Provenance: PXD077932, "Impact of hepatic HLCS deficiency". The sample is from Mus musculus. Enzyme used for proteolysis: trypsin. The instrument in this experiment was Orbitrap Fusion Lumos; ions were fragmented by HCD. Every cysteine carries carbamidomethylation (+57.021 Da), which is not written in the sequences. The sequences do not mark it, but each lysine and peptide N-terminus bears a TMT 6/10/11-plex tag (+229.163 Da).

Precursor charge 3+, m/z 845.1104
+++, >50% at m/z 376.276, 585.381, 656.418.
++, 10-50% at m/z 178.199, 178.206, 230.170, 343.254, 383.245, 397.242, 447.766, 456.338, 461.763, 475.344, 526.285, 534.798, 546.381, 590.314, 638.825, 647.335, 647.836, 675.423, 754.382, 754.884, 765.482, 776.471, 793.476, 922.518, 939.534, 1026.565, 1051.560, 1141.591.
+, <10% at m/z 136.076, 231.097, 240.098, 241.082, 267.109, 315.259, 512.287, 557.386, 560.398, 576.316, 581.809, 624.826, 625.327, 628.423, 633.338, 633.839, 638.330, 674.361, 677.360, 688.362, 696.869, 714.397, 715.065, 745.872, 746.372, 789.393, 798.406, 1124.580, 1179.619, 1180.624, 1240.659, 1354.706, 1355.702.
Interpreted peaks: 376.276 is y1; 475.344 is y2; 546.381 is y3; 675.423 is y4; 776.471 is y5; 939.534 is y6; 1026.565 is y7; 1141.591 is y8; 1240.659 is y9; 1354.706 is y10; 343.254 is b1; 456.338 is b2; 585.381 is b3; 656.418 is b4; 793.476 is b5; 397.242 is b5^2; 922.518 is b6; 461.763 is b6^2; 1051.560 is b7; 526.285 is b7^2; 1179.619 is b8; 590.314 is b8^2; 647.335 is b9^2; 696.869 is b10^2; 754.382 is b11^2; 638.330 is b9-H2O^2; 638.825 is b9-NH3^2; 688.362 is b10-NH3^2; 745.872 is b11-NH3^2; 789.393 is b12-NH3^2; 315.259 is a1; 557.386 is a3; 628.423 is a4; 765.482 is a5; 231.097 is internal TE; 267.109 is internal HE; 136.076 is imm. Y; 230.170 is tag ion; 647.836 is b9^2 isotope; 746.372 is b11-NH3^2 isotope; 754.884 is b11^2 isotope; 1180.624 is b8 isotope; 1355.702 is y10 isotope
Match: LLEAHEEQNVDSYTEAVK, firm
Modifications: only the fixed ones; Elemental formula: C105[13C]8H179N25[15N]2O38; Precursor mass error: -0.8 ppm; Matched intensity: 84%; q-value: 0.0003; From protein: Alpha-soluble NSF attachment protein (Napa, Q9DB05); Observed mass: 2532.309 Da; Stretches of unproven order: none